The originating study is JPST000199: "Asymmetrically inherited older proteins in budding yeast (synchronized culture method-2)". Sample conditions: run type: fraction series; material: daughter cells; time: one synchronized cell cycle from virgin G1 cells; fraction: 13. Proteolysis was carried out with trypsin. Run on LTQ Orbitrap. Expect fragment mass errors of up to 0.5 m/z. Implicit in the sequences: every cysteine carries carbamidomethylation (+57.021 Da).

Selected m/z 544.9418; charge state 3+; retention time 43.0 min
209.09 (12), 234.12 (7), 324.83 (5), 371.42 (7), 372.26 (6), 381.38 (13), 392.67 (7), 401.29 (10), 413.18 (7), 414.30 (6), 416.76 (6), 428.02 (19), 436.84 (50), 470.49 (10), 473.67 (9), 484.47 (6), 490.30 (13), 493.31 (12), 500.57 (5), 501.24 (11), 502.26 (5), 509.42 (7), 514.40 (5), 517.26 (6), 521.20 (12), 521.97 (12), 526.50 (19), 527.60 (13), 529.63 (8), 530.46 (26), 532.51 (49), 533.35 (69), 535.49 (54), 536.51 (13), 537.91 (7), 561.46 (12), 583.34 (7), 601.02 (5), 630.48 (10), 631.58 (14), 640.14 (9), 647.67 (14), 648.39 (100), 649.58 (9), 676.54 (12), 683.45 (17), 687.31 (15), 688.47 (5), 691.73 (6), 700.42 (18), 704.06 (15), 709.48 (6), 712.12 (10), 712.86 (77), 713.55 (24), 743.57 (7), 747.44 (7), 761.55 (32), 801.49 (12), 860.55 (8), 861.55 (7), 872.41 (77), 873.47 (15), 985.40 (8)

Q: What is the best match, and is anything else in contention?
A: AHYDAENAISALHSK[Label:13C(6)]
Probability: 99%
Lower-ranked matches: n/a

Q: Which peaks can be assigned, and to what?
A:
m/z 209.09: b2
m/z 324.83: y6++
m/z 381.38: y7++
m/z 401.29: b7++
m/z 416.76: y8++
m/z 436.84: b8++
m/z 473.67: y9++
m/z 490.30: y4
m/z 493.31: b9++
m/z 561.46: y5
m/z 630.48: y6-H2O
m/z 631.58: y12++
m/z 648.39: y6
m/z 649.58: y6 isotope
m/z 687.31: b6
m/z 704.06: y13-H2O++
m/z 712.86: y13++
m/z 761.55: y7
m/z 801.49: b7
m/z 872.41: b8
m/z 873.47: b8 isotope
m/z 985.40: b9

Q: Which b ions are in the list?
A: b2, b6, b7, b8 and b9.

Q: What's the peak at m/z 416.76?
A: Assignment for m/z 416.76: y8++, i.e. the last 8 residues (AISALHSK), charge 2+.

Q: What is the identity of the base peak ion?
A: m/z 648.39 is identified as y6, representing the last 6 residues (SALHSK), charge 1+.